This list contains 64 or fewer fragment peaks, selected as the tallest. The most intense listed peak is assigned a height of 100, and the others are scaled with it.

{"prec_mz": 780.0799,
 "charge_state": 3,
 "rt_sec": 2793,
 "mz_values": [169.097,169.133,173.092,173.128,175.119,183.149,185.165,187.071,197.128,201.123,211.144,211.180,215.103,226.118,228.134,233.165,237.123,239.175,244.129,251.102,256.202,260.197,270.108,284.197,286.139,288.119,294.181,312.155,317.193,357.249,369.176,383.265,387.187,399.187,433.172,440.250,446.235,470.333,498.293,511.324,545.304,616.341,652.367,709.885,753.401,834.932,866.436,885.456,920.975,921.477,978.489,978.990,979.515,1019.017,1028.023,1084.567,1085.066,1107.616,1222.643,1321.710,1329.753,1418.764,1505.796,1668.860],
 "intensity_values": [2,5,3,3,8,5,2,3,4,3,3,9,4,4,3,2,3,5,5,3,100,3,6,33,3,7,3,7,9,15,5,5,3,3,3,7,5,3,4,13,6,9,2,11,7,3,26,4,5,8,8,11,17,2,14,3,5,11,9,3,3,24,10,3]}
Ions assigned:
- y1, 175.119
- y3, 317.193
- y4, 446.235
- y5, 545.304
- y6, 616.341
- y8, 866.436
- y9, 979.515
- y10, 1107.616
- y11, 1222.643
- y12, 1321.710
- y13, 1418.764
- y13^2+, 709.885
- y14, 1505.796
- y14^2+, 753.401
- y15, 1668.860
- y15^2+, 834.932
- y16^2+, 885.456
- y17^2+, 920.975
- y18^2+, 978.489
- y19^2+, 1028.023
- y20^2+, 1084.567
- b2, 284.197
- b3, 383.265
- b4, 498.293
- y19-H2O^2+, 1019.017
- b6-H2O, 652.367
- a2, 256.202
- PV-CO internal, 169.133
- AT internal, 173.092
- IS-CO internal, 173.128
- DA internal, 187.071
- PV internal, 197.128
- IS internal, 201.123
- VD internal, 215.103
- DK internal, 244.129
- YS internal, 251.102
- DAT-H2O internal, 270.108
- VDA internal, 286.139
- DAT internal, 288.119
- PVD internal, 312.155
- VDAT internal, 387.187
- SPVD internal, 399.187
- PVDK internal, 440.250
- y17^2+ isotope, 921.477
- y18^2+ isotope, 978.990
- y20^2+ isotope, 1085.066
Best candidate: [+57.0215]-LLVDATYSPVDKISYAVEAAR (80%)
Neutral mass: 2337.218 Da

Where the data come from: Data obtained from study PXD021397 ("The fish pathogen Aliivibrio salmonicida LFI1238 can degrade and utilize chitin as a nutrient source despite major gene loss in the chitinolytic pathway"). Sample species: Aliivibrio salmonicida LFI1238. Recorded for this sample: strain: LFI1238; medium: minimal medium with 1% beta-chitin as sole carbon source; time: mid-exponential phase. Proteolytic enzyme: trypsin. Instrument and fragmentation method: Q Exactive, HCD.